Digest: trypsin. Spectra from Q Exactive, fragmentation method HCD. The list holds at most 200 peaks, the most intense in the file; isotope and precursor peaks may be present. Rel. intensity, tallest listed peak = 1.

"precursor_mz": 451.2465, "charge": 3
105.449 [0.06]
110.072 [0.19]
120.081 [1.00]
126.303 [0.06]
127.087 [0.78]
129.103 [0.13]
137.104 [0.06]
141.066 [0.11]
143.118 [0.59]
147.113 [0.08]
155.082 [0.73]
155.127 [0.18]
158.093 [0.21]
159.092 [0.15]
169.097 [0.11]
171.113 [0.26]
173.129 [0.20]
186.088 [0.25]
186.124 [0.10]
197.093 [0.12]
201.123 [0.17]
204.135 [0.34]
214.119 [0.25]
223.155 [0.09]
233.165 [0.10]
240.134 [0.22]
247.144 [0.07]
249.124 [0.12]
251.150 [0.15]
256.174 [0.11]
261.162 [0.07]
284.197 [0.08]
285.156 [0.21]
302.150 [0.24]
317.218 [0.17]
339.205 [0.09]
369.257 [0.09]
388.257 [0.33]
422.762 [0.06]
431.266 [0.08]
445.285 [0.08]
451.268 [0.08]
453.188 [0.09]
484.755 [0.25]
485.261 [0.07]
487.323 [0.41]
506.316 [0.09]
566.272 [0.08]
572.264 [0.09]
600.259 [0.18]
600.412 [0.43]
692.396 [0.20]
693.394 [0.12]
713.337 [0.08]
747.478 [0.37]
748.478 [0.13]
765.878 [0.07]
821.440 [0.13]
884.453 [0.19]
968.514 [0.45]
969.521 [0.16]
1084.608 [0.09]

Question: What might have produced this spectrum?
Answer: VNAVFEWHITK(+8)
Estimated confidence: high

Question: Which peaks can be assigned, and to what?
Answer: 155.127 [y1] | 256.174 [y2] | 369.257 [y3] | 506.316 [y4] | 692.396 [y5] | 821.440 [y6] | 968.514 [y7] | 484.755 [y7(2+)] | 214.119 [b2] | 285.156 [b3] | 197.093 [b2-NH3] | 186.124 [a2] | 453.188 [int(EWH)] | 566.272 [int(EWHI)] | 600.259 [int(FEWH)] | 110.072 [immonium H] | 120.081 [immonium F] | 159.092 [immonium W] | 485.261 [y7(2+) isotope] | 693.394 [y5 isotope] | 969.521 [y7 isotope]